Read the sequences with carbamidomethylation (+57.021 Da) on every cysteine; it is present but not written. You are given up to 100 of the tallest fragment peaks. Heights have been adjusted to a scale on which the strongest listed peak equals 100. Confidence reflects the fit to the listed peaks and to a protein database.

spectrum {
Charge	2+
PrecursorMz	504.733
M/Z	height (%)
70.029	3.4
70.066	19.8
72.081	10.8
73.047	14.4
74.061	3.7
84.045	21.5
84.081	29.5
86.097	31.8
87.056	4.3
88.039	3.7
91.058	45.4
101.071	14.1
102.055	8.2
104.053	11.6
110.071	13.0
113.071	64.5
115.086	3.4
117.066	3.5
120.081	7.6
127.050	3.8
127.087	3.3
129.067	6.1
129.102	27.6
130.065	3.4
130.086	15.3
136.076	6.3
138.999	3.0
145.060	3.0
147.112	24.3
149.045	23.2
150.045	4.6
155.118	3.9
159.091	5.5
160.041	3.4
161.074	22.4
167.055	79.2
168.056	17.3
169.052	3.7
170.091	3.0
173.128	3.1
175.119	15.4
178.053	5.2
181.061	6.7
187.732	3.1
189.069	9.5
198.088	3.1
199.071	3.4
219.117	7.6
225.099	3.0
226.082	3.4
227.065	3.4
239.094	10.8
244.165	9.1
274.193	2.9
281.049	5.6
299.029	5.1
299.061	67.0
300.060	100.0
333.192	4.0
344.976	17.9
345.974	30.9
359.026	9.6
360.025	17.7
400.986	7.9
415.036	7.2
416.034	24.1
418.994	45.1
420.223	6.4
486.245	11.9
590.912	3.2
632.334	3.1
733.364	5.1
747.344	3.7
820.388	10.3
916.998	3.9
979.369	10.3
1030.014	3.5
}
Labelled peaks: y1 +K = 147.11, y2 +W = 333.19, y3 +S = 420.22, y6 +GQQ = 733.36, y7 +S = 820.39, b2 +GM = 189.07, y1-H2O = 129.10, y1-NH3 = 130.09, a2 = 161.07, imm. Q-NH3 = 84.05, imm. K-NH3 = 84.08, imm. Q = 101.07, imm. M = 104.05, imm. W = 159.09
Hits:
  GMSGQQSWK, probability 90%
Share of listed intensity explained: 19% | Backbone bonds with an ion: 5 of 8 | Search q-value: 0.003 | Source protein: Protein transport protein sec16 (Sec16a, A0A8I5ZTA3) | Protein's organism: Rattus norvegicus | Measured neutral mass: 1007.451 Da | Order not shown by the fragments: G1-M2, G4-Q6

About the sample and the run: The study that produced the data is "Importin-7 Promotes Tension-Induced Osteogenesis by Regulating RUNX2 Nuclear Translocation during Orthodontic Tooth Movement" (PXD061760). This sample is of Rattus norvegicus origin. Sample details: material: bone marrow mesenchymal stem cells (lysate); pull-down: anti-IPO7 antibody; extract: immunoprecipitate. Proteins were subjected to digestion with trypsin. The measurements were made on Q Exactive. Multiply charged fragments may be listed at their singly charged m/z, since the data were charge-deconvoluted.